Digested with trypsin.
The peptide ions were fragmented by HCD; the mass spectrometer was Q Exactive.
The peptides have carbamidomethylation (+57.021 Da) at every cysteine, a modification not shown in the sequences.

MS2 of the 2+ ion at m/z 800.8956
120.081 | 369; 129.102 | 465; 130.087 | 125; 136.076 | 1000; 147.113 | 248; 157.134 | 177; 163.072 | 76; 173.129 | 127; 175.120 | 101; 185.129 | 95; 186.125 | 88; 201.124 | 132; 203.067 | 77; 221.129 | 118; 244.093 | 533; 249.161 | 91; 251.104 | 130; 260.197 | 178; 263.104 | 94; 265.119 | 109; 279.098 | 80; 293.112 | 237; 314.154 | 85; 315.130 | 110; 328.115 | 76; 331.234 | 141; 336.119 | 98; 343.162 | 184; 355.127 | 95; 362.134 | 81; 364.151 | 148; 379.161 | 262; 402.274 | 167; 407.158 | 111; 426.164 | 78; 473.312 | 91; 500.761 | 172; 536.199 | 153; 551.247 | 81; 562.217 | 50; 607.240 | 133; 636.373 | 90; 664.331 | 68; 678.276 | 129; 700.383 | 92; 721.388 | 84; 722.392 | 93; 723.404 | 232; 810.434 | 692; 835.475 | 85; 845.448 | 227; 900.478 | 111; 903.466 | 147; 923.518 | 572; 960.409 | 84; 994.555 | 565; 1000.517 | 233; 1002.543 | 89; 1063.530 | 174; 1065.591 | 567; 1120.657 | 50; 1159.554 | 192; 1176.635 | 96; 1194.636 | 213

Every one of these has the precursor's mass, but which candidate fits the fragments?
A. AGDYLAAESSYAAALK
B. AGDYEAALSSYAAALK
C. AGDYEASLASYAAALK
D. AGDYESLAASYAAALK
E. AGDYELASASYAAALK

B, AGDYEAALSSYAAALK.

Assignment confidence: 0.99
Marked peaks: 136.076 Imm-Y, 810.434 y8, 923.518 y9, 1065.591 y11, 994.555 y10, 244.093 b3, 129.102 y1-H2O, 379.161 a4, 147.113 y1, 293.112 internal-YE, 723.404 y7, 1194.636 y12, 260.197 y2, 157.134 internal-AL-CO, 402.274 y4, 536.199 b5, 364.151 internal-YEA, 331.234 y3, 607.240 b6, 201.124 internal-LS, 251.104 internal-SY, 678.276 b7, 173.129 internal-LS-CO, 130.087 y1-NH3, 407.158 b4, 265.119 internal-YE-CO, 336.119 internal-GDY, 1176.635 y12-H2O, 185.129 internal-AL, 473.312 y5, 636.373 y6, 279.098 internal-DY